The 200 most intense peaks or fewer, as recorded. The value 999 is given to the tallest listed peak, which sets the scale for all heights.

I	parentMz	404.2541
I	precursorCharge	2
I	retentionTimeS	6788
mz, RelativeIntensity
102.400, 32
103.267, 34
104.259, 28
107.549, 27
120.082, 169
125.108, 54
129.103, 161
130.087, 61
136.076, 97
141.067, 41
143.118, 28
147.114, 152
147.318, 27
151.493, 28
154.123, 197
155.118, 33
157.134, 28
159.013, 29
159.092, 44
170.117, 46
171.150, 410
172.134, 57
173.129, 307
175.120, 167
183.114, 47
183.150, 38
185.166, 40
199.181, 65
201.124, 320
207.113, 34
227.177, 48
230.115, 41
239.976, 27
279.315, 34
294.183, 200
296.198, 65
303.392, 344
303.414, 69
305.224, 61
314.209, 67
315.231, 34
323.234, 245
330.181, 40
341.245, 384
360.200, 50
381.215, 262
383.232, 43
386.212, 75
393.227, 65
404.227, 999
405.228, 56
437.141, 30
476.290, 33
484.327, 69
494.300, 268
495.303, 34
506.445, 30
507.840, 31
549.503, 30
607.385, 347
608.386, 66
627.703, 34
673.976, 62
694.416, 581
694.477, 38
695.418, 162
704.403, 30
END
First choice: LSILSFK
Probability: 99%
Next best: n/a
Error: +4.3 ppm; Bonds covered: 6 of 6; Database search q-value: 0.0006; Measured neutral mass: 806.494 Da; Order taken from the database: none
Ion assignments: 120.082 (immonium F), 129.103 (y1-H2O), 130.087 (y1-NH3), 147.114 (y1), 173.129 (a2), 183.114 (b2-H2O), 199.181 (internal IL-CO), 201.124 (b2), 227.177 (internal IL), 294.183 (y2), 296.198 (b3-H2O), 314.209 (b3), 381.215 (y3), 476.290 (y4-H2O), 494.300 (y4), 495.303 (y4 iso1), 607.385 (y5), 608.386 (y5 iso1), 694.416 (y6), 695.418 (y6 iso1)

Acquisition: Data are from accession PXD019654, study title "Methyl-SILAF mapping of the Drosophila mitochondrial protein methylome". Organism(s): Drosophila melanogaster. For digestion, trypsin was used. Precursor fragmentation: HCD.